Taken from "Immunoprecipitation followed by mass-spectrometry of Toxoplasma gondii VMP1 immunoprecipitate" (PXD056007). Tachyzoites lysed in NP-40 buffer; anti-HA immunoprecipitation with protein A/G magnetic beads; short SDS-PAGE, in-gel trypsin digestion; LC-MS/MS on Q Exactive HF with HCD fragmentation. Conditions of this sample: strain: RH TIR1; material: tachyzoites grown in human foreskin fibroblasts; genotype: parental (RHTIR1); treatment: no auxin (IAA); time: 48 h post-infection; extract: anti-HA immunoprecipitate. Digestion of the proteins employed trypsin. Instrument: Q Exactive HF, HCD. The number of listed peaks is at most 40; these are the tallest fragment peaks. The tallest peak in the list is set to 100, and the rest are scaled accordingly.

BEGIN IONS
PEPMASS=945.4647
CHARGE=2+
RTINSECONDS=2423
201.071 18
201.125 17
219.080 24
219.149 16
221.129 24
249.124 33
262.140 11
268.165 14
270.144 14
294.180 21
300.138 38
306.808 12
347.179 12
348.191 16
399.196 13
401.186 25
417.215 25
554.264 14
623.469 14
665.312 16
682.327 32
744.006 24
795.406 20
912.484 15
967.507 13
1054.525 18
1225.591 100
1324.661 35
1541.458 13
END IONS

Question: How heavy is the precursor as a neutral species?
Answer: 1888.915 Da, the result of (m/z minus 1.00728) times 2.

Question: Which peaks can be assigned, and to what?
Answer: 294.180: y(2) +FK, 554.264: y(4) +EM, 682.327: y(5) +Q, 795.406: y(6) +I, 967.507: y(8) +TA, 1054.525: y(9) +S, 1225.591: y(11) +GN, 1324.661: y(12) +V, 219.080: b(2) +MS, 201.071: b(2)-H2O, 300.138: b(3)-H2O, 401.186: b(4)-H2O, 201.125: VT internal, 221.129: TF-CO internal, 249.124: TF internal, 348.191: VTF internal

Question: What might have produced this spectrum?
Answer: MSVTFVGNSTAIQEMFK
Conf.: very high

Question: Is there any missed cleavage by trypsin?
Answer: Missed sites: 0.

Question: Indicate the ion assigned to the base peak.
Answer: m/z 1225.591 is labelled y(11), which refers to the last 11 residues (GNSTAIQEMFK), charge 1+.

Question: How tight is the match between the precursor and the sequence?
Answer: Calc. m/z 945.4604, error +4.5 ppm.